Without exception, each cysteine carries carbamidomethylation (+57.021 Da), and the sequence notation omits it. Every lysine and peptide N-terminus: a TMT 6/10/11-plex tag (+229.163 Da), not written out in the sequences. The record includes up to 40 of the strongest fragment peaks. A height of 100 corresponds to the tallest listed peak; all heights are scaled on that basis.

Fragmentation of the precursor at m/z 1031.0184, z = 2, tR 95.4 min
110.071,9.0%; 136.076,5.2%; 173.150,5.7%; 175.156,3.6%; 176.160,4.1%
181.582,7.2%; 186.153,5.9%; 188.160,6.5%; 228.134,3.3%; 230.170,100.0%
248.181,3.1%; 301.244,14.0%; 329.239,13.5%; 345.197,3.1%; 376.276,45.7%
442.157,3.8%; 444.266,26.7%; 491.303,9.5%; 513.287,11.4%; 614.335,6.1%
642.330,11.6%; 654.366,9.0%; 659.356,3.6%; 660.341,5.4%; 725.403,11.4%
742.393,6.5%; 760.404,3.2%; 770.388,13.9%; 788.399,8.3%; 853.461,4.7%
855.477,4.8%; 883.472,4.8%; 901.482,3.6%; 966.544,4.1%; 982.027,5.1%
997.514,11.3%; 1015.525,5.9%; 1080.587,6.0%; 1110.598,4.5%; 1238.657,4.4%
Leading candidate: VDS(ph)EQINLQAYDK
Estimated probability: 99%
Other contenders: none close
Molecular formula: C81[13C]8H144N19[15N]2O32P
Calculated mass: 2060.0233 Da
Cleavages seen: 9 of 12
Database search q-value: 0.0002
Protein match: Uncharacterized protein (PF3D7_1402800, Q8IM62)
Protein positions: 725-737
Organism: Plasmodium falciparum
Ions assigned:
mz,ion
136.076,immonium Y
228.134,int. IN
230.170,tag ion
301.244,a1
329.239,b1
376.276,y1
444.266,b2
491.303,y2
513.287,b3-98
642.330,b4-98
654.366,y3
725.403,y4
760.404,y11-98^2
770.388,b5-98
853.461,y5
883.472,b6-98
966.544,y6
982.027,precursor-98^2
997.514,b7-98
1080.587,y7
1110.598,b8-98
1238.657,b9-98

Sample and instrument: The sample was obtained from Plasmodium falciparum 3D7. The sample: strain: 3D7 DiCre PP7-HA:loxP; material: schizonts (saponin-lysed parasite pellet); medium: RPMI 1640 with Albumax II in human erythrocytes; extract: SMOAC phosphopeptide enrichment, basic reversed-phase fractionation; tmt channels: vehicle (DMSO) vs rapamycin-induced PP7 disruption, 5 each; fraction: fraction 4. The digestion used trypsin. Acquisition: HCD on Orbitrap Eclipse.